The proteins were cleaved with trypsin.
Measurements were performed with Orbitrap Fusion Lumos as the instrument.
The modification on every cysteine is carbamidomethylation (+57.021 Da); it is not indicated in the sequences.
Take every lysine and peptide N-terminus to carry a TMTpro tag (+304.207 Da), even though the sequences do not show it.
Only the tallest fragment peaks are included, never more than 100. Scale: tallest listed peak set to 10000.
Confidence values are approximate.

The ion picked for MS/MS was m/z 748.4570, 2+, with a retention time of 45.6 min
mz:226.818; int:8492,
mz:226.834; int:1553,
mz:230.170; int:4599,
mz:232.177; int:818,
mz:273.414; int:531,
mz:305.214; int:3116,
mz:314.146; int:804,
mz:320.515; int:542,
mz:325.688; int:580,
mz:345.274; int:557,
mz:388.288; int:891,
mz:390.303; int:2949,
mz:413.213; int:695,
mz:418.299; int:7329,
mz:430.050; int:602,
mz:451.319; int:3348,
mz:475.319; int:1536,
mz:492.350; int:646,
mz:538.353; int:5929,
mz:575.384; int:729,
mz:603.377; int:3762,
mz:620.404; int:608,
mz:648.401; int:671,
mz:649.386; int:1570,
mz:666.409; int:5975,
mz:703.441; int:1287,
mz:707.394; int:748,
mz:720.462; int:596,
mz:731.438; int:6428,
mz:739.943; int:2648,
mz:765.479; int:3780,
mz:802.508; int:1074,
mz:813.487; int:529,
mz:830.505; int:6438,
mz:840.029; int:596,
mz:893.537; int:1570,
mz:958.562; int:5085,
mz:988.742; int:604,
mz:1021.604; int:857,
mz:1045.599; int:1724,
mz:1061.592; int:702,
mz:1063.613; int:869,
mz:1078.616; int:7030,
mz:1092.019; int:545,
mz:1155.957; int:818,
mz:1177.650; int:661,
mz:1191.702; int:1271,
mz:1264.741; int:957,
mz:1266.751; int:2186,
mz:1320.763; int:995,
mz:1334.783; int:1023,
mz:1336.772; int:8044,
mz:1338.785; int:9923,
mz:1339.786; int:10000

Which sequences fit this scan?
IGQQVQSK
Conf.: near certain

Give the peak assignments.
305.21 -> cleaved tag, 314.15 -> internal GQQ, 390.30 -> a1, 413.21 -> internal GQQV, 418.30 -> b1, 451.32 -> y1, 475.32 -> b2, 538.35 -> y2, 575.38 -> a3, 603.38 -> b3, 648.40 -> y3-H2O, 649.39 -> y3-NH3, 666.41 -> y3, 703.44 -> a4, 731.44 -> b4, 739.94 -> prec-NH3²⁺, 765.48 -> y4, 802.51 -> a5, 813.49 -> b5-NH3, 830.51 -> b5, 893.54 -> y5, 958.56 -> b6, 1021.60 -> y6, 1045.60 -> b7, 1061.59 -> y7-NH3, 1078.62 -> y7

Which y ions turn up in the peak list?
y1, y2, y3, y4, y5, y6 and y7.

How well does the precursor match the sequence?
The calculated m/z equals 748.4580; accordingly, the error equals -1.4 ppm.

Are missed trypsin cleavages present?
Zero missed sites.

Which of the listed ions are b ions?
b1, b2, b3, b4, b5, b6 and b7.